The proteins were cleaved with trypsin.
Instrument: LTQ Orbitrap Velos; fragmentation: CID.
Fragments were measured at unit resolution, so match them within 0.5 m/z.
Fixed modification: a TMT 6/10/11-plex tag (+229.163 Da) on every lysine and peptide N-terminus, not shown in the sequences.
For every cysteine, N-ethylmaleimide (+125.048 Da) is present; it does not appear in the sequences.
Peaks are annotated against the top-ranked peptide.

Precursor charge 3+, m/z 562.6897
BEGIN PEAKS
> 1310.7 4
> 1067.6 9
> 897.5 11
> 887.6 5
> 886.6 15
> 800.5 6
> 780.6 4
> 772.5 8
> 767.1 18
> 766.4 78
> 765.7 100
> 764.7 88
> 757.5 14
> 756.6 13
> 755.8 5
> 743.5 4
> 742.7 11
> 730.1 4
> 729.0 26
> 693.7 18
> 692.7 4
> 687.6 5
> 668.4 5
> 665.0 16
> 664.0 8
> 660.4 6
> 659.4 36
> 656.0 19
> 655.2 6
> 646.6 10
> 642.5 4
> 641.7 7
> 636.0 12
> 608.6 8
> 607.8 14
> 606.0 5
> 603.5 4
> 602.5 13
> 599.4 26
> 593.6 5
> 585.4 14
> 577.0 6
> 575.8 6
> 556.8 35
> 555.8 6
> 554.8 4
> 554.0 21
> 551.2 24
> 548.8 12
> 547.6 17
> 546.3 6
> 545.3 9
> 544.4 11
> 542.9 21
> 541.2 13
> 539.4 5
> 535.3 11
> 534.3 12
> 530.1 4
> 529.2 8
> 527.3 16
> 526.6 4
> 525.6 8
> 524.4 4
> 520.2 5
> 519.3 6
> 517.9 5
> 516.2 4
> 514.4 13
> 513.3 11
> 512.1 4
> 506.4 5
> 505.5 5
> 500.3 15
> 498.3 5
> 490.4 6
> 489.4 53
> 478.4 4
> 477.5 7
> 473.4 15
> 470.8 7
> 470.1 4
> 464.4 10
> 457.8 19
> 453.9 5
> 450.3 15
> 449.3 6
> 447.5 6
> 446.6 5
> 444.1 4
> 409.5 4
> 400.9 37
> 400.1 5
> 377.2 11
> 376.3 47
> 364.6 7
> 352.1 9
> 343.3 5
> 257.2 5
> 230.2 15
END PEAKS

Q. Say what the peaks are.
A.
376.3,y1 +K
489.4,y2 +I
602.5,y3 +I
659.4,y4 +G
886.6,y6 +NL
444.1,y6^2
636.0,y9^2 +LRD
529.2,b2 +WL
800.5,b4 +RD
400.9,b4^2
457.8,b5^2 +N
514.4,b6^2 +L
542.9,b7^2 +G
599.4,b8^2 +I
1310.7,b9 +I
656.0,b9^2
585.4,y3-NH3
668.4,b3-NH3
556.8,precursor-H2O^3
377.2,y1 M+1
490.4,y2 M+1
603.5,y3 M+1
660.4,y4 M+1
887.6,y6 M+1

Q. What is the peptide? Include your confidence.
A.
1. WLRDNLGIIK (very strong, 99%)

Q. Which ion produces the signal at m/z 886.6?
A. Peak m/z 886.6 -> y6: the last 6 residues (NLGIIK), charge 1+.

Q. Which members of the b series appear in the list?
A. b2, b4, b5, b6, b7, b8 and b9.

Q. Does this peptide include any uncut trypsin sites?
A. Total missed: 1 (after R3).